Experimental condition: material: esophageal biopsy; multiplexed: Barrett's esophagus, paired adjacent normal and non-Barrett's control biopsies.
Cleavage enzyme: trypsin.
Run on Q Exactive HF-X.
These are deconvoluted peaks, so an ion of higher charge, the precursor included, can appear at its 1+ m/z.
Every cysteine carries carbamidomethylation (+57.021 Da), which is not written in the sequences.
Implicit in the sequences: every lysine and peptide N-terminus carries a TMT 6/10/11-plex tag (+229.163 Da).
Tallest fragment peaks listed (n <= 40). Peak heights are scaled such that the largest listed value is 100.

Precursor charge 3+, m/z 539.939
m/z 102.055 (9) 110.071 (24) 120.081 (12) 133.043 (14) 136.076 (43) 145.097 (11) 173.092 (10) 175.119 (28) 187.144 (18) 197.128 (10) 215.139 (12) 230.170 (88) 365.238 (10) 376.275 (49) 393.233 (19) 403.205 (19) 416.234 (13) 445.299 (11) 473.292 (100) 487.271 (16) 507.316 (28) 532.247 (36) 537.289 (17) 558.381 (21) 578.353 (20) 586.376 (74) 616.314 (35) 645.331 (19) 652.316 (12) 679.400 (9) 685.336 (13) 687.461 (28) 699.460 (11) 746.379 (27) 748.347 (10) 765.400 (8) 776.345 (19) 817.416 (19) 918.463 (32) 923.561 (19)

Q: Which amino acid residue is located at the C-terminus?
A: Lysine, i.e. K.

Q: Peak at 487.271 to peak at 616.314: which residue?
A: Here the gap is 129.043, a match for glutamate (E) with its residue mass of 129.043.

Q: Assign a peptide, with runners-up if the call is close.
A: ADAECYTAMK, firm, 99%

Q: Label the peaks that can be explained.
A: y1 = 376.275, y2 = 507.316, y3 = 578.353, y4 = 679.400, b2 = 416.234, b3 = 487.271, b4 = 616.314, b5 = 776.345, a5 = 748.347, immonium E = 102.055, immonium C(cam) = 133.043, immonium Y = 136.076, cleaved tag = 230.170